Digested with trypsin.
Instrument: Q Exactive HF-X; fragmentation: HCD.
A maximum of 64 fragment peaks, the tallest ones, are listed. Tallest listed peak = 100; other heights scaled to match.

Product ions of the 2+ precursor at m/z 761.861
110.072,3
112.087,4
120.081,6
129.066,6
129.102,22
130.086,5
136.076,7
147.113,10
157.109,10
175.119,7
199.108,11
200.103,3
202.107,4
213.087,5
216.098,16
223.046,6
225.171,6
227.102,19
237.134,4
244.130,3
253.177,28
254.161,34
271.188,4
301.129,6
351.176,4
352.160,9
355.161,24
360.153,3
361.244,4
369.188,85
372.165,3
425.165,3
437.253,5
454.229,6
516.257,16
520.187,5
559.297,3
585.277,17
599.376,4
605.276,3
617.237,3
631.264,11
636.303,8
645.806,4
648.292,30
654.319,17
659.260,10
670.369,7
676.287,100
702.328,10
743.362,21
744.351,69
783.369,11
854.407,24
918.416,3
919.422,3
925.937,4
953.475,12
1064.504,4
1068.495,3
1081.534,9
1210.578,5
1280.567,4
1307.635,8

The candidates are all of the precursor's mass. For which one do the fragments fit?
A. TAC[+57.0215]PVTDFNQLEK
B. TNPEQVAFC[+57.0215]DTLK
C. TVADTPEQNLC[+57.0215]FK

It's B: TNPEQVAFC[+57.0215]DTLK.

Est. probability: 0.99
Ion assignments: imm. F = 120.08; y1-H2O = 129.10; y1-NH3 = 130.09; y1 = 147.11; b2 = 216.10; y3 = 361.24; b4-NH3 = 425.17; y5 = 636.30; y11-NH3^2 = 645.81; y11^2 = 654.32; y12-H2O^2 = 702.33; y6 = 783.37; y7 = 854.41; y8 = 953.48; y9-NH3 = 1064.50; y9 = 1081.53; y10 = 1210.58; y11 = 1307.64